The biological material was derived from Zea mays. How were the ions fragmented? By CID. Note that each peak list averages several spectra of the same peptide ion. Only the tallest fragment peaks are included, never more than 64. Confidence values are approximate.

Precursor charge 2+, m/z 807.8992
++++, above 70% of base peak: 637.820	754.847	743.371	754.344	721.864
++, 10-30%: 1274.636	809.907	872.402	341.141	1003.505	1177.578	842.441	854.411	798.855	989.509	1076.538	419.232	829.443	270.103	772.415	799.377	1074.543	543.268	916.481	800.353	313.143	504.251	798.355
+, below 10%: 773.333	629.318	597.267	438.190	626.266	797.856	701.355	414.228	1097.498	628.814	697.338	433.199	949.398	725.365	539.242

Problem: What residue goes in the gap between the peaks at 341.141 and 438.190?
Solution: The separation is 97.049, consistent with proline (P) at residue mass 97.053.

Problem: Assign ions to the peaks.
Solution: y4 = 504.251, y7 = 743.371, y8 = 842.441, y9 = 989.509, y10 = 1076.538, y11 = 1177.578, y12 = 1274.636, y12^2+ = 637.820, y14^2+ = 721.864, b3 = 270.103, b4 = 341.141, b5 = 438.190, b6 = 539.242, b7 = 626.266, b8 = 773.333, b9 = 872.402, y12-H2O^2+ = 628.814, a4 = 313.143, prec-NH3^2+ = 799.377, internal PTSF = 433.199, internal PAAGYH = 597.267, internal PTSFVP = 629.318

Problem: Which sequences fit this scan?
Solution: GDPAPTSFVPAAGYHK
Confidence: 99%